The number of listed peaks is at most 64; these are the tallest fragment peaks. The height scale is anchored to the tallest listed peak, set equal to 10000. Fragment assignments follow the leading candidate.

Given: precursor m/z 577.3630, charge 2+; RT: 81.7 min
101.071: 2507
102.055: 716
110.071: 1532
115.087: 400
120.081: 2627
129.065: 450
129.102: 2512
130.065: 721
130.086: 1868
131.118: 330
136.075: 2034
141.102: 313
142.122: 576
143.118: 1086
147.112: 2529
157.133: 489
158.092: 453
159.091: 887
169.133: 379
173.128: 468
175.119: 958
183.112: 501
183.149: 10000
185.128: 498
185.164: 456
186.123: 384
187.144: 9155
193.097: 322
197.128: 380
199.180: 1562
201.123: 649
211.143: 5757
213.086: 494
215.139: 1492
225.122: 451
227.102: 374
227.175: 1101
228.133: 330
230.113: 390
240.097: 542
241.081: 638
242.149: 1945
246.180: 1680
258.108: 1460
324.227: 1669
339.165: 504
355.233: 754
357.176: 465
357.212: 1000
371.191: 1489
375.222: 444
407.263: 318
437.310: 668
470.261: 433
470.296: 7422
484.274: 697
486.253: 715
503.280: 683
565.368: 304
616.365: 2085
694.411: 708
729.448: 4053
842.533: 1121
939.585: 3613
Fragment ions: 183.149 -> LP-CO internal; 187.144 -> a_2; 470.296 -> y_8++; 211.143 -> LP internal; 729.448 -> y_6; 939.585 -> y_8; 147.112 -> y_1; 129.102 -> y_1-H2O; 101.071 -> imm Q; 616.365 -> y_5; 242.149 -> LQ internal; 130.086 -> y_1-NH3; 246.180 -> y_2; 324.227 -> LPI internal; 199.180 -> II-CO internal; 215.139 -> b_2; 371.191 -> LQE internal; 258.108 -> QE internal; 842.533 -> y_7; 227.175 -> II internal; 357.212 -> y_3-H2O; 355.233 -> ILQ internal; 102.055 -> imm E; 486.253 -> y_4-NH3; 694.411 -> PIILQE internal; 484.274 -> ILQE internal; 503.280 -> y_4; 437.310 -> LPII internal; 240.097 -> QE-H2O internal; 339.165 -> QEV-H2O internal; 357.176 -> QEV internal; 375.222 -> y_3; 470.261 -> LQEV internal; 230.113 -> QE-CO internal; 197.128 -> b_2-H2O; 407.263 -> b_4-H2O; 565.368 -> PIILQ internal
Hits:
#1 TLPIILQEVK: 0.99
Mods: none; Elemental formula: C54H96N12O15; Error: -0.3 ppm; Explained intensity: 80%; Bond coverage: 8 of 9; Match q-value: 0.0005; Organism: Brugia malayi; Stretches of unproven order: T1-L2

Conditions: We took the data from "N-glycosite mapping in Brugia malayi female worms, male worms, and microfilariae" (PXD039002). Sample origin: Brugia malayi. The sample: material: microfilariae; time: microfilariae; treatment: PNGase F deglycosylation in 18O water; extract: total tryptic peptides (no enrichment). Digestion of the proteins employed trypsin. The instrument in this experiment was Q Exactive; ions were fragmented by HCD.